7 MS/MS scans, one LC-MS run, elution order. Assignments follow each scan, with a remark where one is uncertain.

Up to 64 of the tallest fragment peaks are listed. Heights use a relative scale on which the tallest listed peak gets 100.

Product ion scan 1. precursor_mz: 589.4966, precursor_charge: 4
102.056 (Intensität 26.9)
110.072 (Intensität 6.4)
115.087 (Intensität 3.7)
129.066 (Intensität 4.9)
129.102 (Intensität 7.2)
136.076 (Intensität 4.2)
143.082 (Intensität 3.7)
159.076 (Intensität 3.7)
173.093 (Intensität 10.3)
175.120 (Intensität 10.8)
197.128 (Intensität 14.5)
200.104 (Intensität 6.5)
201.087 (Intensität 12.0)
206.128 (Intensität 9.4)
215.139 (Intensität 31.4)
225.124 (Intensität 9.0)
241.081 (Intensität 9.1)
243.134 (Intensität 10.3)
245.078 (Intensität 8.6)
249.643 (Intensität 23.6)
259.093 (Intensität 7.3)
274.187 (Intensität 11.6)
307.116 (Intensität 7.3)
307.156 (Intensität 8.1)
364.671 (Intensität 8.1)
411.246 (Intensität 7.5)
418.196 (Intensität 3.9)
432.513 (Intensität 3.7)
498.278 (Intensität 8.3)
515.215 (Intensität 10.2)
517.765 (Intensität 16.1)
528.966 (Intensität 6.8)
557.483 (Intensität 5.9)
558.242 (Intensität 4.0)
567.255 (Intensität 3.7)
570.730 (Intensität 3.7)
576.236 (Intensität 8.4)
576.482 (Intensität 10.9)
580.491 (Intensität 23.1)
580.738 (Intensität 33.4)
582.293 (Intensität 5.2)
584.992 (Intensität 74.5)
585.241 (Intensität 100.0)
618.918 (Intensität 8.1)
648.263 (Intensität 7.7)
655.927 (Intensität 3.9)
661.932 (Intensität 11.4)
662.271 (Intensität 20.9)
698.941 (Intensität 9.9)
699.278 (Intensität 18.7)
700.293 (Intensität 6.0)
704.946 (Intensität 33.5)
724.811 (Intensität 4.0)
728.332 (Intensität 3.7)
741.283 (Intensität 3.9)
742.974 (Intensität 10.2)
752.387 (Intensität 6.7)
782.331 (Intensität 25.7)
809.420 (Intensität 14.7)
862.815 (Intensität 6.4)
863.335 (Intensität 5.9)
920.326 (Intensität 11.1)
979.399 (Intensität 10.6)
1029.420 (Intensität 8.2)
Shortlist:
- ELEEC[Carbamidomethyl]QRN[Deamidated]HEGDEDDSHVR, probability 40%
- ELEEC[Carbamidomethyl]QRNHEGDEDDSHVR as its M+1 isotope, probability 35%
- ELEEC[Carbamidomethyl]Q[Deamidated]RNHEGDEDDSHVR, probability 25%
Ion assignments for the first candidate: {"precursor-NH3++++": 585.241, "precursor-H2O++++": 584.992, "y17+++": 704.946, "a2": 215.139, "a1": 102.056, "y4++": 249.643, "y16+++ isotope": 662.271, "y2": 274.187, "y16+++": 661.932, "y1": 175.120, "b2": 243.134, "y9++": 515.215, "y3++": 206.128, "internal-EE-H2O": 241.081, "b2-H2O": 225.124, "internal-DE": 245.078, "y4": 498.278, "y9": 1029.420, "y15+++": 618.918, "y5++": 307.156, "y6++": 364.671, "y11++": 648.263, "y3": 411.246, "internal-EE": 259.093, "immonium H": 110.072, "b12-NH3++": 741.283, "y6": 728.332, "y11+++": 432.513, "y10-H2O++": 570.730}

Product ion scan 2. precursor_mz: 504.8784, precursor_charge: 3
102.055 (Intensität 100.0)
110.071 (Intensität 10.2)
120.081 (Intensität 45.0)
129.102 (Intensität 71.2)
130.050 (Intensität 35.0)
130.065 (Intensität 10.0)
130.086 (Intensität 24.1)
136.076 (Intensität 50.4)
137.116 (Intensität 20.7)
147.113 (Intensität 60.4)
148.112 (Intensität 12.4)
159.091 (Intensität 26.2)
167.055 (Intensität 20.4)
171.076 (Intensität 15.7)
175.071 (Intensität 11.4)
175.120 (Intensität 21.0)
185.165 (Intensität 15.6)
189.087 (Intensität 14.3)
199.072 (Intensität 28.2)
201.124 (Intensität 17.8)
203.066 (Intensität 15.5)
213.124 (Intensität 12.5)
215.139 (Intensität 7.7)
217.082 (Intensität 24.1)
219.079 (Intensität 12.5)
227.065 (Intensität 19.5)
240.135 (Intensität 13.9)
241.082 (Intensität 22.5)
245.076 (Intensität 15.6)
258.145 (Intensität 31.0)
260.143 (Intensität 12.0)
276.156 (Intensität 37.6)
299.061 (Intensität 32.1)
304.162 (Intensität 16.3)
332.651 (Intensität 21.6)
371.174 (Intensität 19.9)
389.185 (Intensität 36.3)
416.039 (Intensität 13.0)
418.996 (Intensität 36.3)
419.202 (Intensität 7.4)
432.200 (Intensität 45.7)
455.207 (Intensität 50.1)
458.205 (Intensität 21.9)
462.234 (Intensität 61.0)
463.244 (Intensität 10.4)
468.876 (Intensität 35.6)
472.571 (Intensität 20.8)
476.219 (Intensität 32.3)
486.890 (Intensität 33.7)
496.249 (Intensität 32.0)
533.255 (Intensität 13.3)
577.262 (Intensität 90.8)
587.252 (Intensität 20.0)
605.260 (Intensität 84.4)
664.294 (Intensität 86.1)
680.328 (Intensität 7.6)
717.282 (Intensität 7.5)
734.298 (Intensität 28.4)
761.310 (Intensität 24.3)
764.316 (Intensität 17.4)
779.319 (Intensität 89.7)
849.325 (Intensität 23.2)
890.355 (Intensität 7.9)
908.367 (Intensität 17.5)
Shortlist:
- KMESEEDSN[Deamidated]WEK, probability 99%
Mods: deamidation on N9
Molecular formula: C62H93N15O27S
Calculated mass: 1511.6086 Da
Explained intensity: 62%
Ion assignments: {"immonium E": 102.055, "y4": 577.262, "y6": 779.319, "y5": 664.294, "b5": 605.260, "y1-H2O": 129.102, "y3": 462.234, "y1": 147.113, "y2": 276.156, "b3": 389.185, "b4": 476.219, "y2-H2O": 258.145, "b6": 734.298, "internal-ES-H2O": 199.072, "immonium W": 159.091, "y6-H2O": 761.310, "y1-NH3": 130.086, "internal-ES": 217.082, "b7": 849.325, "b4-H2O": 458.205, "y5++": 332.651, "b5-H2O": 587.252, "b3-H2O": 371.174, "internal-ED-H2O": 227.065, "y7": 908.367, "internal-ED": 245.076, "internal-DS": 203.066, "internal-ES-CO": 189.087, "b2": 260.143, "internal-DS-CO": 175.071, "y7-H2O": 890.355, "b6-NH3": 717.282}

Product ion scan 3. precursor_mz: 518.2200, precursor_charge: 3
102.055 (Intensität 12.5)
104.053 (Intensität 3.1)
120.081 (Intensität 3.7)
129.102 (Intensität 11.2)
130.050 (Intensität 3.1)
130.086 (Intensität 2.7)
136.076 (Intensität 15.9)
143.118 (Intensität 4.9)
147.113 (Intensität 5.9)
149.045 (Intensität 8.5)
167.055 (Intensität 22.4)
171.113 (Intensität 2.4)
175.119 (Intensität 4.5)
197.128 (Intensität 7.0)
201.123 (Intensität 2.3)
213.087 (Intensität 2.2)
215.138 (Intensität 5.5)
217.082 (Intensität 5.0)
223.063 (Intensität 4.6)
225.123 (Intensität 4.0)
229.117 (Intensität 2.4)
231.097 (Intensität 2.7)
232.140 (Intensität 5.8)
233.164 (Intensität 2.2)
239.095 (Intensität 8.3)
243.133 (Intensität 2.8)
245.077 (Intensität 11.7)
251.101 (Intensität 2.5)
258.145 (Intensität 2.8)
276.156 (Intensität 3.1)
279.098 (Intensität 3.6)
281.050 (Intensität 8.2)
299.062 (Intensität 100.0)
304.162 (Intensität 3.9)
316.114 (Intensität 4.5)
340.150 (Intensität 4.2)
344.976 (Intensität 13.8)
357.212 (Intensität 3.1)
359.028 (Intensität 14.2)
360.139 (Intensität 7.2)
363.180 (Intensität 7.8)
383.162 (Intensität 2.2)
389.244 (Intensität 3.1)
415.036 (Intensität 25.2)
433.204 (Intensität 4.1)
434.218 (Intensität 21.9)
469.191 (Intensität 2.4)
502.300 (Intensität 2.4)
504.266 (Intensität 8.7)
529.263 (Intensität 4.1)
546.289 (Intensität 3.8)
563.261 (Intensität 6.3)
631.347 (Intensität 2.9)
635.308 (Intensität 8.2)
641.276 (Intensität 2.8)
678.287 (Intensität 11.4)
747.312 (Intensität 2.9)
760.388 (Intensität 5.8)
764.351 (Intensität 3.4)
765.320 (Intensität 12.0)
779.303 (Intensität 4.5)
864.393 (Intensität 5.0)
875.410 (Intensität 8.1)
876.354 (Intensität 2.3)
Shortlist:
- ELDEATESN[Deamidated]EAMGR, probability 99%
Mods: deamidation on N9
Molecular formula: C60H97N17O29S
Calculated mass: 1551.6359 Da
Explained intensity: 24%
Ion assignments: {"y4": 434.218, "a1": 102.055, "y7": 765.320, "y6": 678.287, "y3": 363.180, "y5": 563.261, "y2": 232.140, "a2": 215.138, "y1": 175.119, "internal-DEA": 316.114, "b3-H2O": 340.150, "b2-H2O": 225.123, "immonium M": 104.053, "y7-H2O": 747.312, "b2": 243.133, "b6-H2O": 641.276, "b4-H2O": 469.191, "y8-H2O": 876.354, "y7++": 383.162}

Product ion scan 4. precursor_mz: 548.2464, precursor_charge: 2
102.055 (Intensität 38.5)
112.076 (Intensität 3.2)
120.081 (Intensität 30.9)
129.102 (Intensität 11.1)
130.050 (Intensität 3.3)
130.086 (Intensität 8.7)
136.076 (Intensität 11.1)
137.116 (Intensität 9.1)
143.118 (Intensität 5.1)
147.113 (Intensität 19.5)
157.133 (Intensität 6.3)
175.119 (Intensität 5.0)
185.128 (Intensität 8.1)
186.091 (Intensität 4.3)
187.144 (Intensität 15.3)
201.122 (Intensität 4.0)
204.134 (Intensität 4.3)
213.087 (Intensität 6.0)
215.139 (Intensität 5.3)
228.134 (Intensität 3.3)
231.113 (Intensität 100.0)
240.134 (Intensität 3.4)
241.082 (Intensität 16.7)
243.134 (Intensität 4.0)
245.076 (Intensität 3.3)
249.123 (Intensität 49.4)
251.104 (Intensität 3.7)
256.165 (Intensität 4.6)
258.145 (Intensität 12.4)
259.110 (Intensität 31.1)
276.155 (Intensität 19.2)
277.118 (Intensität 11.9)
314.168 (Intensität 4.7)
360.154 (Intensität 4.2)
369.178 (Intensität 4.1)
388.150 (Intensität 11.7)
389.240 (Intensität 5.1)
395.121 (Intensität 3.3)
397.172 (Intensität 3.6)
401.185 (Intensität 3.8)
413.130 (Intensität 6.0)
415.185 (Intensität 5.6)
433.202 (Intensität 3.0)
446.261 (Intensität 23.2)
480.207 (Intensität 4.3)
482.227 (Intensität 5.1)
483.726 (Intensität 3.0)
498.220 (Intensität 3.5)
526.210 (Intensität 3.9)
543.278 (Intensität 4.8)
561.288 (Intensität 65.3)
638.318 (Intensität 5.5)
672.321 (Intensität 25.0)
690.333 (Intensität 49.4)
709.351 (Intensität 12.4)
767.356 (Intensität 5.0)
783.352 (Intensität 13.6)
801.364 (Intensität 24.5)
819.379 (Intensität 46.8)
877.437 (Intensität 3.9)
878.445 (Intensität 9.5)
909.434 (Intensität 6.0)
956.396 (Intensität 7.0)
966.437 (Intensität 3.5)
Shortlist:
- EFEEN[Deamidated]GLEK, probability 99%
Mods: deamidation on N5
Molecular formula: C47H70N10O20
Calculated mass: 1094.4768 Da
Explained intensity: 61%
Ion assignments: {"y5": 561.288, "y6": 690.333, "a2": 249.123, "y7": 819.379, "a1": 102.055, "b2-H2O": 259.110, "immonium F": 120.081, "y6-H2O": 672.321, "y7-H2O": 801.364, "y4": 446.261, "y1": 147.113, "y2": 276.155, "y2-H2O": 258.145, "b2": 277.118, "b3-H2O": 388.150, "y1-H2O": 129.102, "y1-NH3": 130.086, "internal-EN[Deamidated]GL": 415.185, "internal-LE-CO": 215.139, "y3": 389.240, "y5-H2O": 543.278, "internal-LE": 243.134, "y7-H2O++": 401.185, "y8": 966.437, "internal-EN[Deamidated]": 245.076, "y8++": 483.726}

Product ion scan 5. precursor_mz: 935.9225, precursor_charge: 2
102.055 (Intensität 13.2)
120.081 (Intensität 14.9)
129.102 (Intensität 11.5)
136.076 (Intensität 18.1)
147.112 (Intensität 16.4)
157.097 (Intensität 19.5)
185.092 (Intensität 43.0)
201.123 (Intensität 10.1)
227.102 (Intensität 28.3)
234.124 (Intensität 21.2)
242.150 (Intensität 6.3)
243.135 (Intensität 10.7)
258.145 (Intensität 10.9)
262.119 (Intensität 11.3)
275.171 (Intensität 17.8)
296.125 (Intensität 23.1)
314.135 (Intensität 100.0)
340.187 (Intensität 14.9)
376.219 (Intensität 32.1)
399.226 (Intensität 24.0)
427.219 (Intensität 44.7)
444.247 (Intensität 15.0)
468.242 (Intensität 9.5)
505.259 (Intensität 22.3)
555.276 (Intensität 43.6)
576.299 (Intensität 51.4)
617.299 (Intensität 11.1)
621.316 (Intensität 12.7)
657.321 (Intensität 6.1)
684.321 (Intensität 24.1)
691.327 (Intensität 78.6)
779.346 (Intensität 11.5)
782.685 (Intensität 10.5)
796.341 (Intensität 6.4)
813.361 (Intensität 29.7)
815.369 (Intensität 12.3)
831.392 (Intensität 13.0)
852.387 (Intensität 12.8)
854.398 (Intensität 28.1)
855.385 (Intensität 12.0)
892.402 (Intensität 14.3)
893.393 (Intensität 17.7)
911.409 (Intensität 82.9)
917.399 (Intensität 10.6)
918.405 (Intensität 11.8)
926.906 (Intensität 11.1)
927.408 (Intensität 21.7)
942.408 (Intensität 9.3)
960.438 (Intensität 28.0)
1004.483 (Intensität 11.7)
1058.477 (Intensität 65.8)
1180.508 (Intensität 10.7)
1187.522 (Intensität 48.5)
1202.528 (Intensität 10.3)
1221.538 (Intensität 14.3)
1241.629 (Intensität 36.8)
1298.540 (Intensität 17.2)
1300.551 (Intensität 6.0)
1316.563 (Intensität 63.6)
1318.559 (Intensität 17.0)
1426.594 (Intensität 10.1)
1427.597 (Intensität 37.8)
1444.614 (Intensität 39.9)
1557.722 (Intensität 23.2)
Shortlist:
- SPELQEEFGYN[Deamidated]AETQK, probability 99%
Mods: deamidation on N11
Molecular formula: C81H119N19O32
Calculated mass: 1869.8269 Da
Explained intensity: 82%
Ion assignments: {"b3": 314.135, "y8": 911.409, "y6": 691.327, "y9": 1058.477, "y11": 1316.563, "y5": 576.299, "y10": 1187.522, "b4": 427.219, "b5": 555.276, "b2": 185.092, "y12": 1444.614, "y12-NH3": 1427.597, "y3": 376.219, "b7": 813.361, "internal-PE": 227.102, "y7": 854.398, "b8": 960.438, "b6": 684.321, "a4": 399.226, "y13": 1557.722, "b3-H2O": 296.125, "y4": 505.259, "precursor-NH3++": 927.408, "a2": 157.097, "immonium Y": 136.076, "y2": 275.171, "y8-H2O": 893.393, "y11-H2O": 1298.540, "y1": 147.112, "immonium F": 120.081, "internal-PEL": 340.187, "y15++": 892.402, "immonium E": 102.055, "y1-H2O": 129.102, "y13++": 779.346, "precursor-H2O++": 926.906, "y2-NH3": 258.145, "b10": 1180.508, "internal-EL": 243.135, "y12-H2O": 1426.594, "internal-PELQ": 468.242, "b8-H2O": 942.408, "b7-NH3": 796.341, "internal-LQ": 242.150}

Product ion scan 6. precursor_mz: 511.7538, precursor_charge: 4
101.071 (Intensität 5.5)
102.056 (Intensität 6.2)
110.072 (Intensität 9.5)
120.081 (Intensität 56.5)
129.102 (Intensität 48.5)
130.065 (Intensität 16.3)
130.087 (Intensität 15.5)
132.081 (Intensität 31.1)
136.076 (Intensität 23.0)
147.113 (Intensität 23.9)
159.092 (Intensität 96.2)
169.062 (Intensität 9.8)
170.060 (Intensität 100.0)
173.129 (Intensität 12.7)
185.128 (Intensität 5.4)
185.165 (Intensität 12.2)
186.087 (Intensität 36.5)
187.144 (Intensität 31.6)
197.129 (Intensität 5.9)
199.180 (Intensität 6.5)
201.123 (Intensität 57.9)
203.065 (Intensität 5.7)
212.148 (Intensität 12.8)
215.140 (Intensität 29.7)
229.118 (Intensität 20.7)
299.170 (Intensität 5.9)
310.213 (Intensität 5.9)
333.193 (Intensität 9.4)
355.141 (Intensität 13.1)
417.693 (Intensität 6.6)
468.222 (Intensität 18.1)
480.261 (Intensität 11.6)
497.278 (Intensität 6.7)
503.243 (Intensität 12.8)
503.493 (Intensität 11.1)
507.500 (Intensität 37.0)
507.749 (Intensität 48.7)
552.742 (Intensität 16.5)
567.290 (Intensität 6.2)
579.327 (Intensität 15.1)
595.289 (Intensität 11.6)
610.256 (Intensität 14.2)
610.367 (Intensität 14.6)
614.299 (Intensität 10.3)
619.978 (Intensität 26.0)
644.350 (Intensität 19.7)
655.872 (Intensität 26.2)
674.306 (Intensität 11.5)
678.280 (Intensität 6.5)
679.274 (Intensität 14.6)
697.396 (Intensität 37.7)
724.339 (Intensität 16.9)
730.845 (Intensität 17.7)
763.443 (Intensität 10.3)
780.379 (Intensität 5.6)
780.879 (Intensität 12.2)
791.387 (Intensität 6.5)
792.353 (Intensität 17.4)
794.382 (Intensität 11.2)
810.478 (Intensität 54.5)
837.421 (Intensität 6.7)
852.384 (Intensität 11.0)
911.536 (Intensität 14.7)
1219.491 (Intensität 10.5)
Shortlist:
- WGQIVLKN[Deamidated]DHQEDFWK, probability 98%
Mods: deamidation on N8
Molecular formula: C95H134N24O27
Calculated mass: 2042.9850 Da
Explained intensity: 43%
Ion assignments: {"immonium W": 159.092, "immonium F": 120.081, "precursor-NH3++++ isotope": 507.749, "y1-H2O": 129.102, "precursor-NH3++++": 507.500, "y15+++": 619.978, "y1": 147.113, "b4-NH3": 468.222, "y11++": 730.845, "y5": 724.339, "y8++": 552.742, "y1-NH3": 130.087, "y9++": 610.256, "b3-NH3": 355.141, "y4": 595.289, "y3": 480.261, "y10++": 674.306, "y6": 852.384, "y9": 1219.491, "immonium H": 110.072, "y2": 333.193, "y6-H2O++": 417.693, "b5-NH3": 567.290, "immonium E": 102.056, "internal-GQI": 299.170, "y12++": 780.379, "immonium Q": 101.071}

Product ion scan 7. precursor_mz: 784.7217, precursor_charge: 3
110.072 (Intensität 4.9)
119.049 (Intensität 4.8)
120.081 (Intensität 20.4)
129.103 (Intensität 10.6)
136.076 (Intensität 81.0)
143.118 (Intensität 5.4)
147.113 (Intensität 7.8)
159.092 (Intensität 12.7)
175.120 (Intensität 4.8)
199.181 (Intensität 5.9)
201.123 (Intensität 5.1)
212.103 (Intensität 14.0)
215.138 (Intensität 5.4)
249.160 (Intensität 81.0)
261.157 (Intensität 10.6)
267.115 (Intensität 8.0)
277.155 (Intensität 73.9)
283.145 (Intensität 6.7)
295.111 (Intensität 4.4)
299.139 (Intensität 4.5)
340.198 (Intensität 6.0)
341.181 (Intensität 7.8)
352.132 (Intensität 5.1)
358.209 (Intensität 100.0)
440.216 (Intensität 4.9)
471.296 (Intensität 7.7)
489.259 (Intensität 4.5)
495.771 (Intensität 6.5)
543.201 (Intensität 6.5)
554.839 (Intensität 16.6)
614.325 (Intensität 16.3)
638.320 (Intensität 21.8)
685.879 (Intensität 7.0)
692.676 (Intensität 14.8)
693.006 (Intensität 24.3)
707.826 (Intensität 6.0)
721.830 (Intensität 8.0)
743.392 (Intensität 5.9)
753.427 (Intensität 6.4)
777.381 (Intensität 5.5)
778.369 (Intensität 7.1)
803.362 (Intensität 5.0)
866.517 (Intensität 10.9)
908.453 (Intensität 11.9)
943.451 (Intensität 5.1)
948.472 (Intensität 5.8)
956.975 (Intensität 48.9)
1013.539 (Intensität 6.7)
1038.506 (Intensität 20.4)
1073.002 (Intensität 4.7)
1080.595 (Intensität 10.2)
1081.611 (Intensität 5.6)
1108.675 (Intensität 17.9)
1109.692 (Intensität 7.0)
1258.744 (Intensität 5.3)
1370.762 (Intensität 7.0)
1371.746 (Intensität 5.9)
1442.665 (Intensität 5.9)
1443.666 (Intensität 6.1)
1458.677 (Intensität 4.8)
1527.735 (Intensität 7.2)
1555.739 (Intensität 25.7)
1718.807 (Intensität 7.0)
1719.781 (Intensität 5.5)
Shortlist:
- LYYPSQDN[Deamidated]DRLDTLWIPNK, probability 98%
Mods: deamidation on N8
Molecular formula: C107H158N26O34
Calculated mass: 2351.1434 Da
Explained intensity: 67%
Ion assignments: {"y3": 358.209, "immonium Y": 136.076, "a2": 249.160, "b2": 277.155, "y16++": 956.975, "y17+++ isotope": 693.006, "y16+++": 638.320, "y17++": 1038.506, "y17+++": 692.676, "internal-PN": 212.103, "immonium W": 159.092, "y15++": 908.453, "y2": 261.157, "y1-H2O": 129.103, "y1": 147.113, "y3-NH3": 341.181, "y4": 471.296, "y11": 1370.762, "y11++": 685.879, "y6-NH3": 753.427, "y3-H2O": 340.198, "y12++": 743.392, "y16-NH3++": 948.472, "y9-H2O": 1081.611, "internal-TL": 215.138, "b3": 440.216}

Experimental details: Biological source: Homo sapiens. Sample conditions: material: FFPE prostate tissue; extract: whole cell protein extract; method: super-SILAC spike-in, SAX fractionation, Q Exactive. Proteins were digested with trypsin. Fragmentation was done with HCD.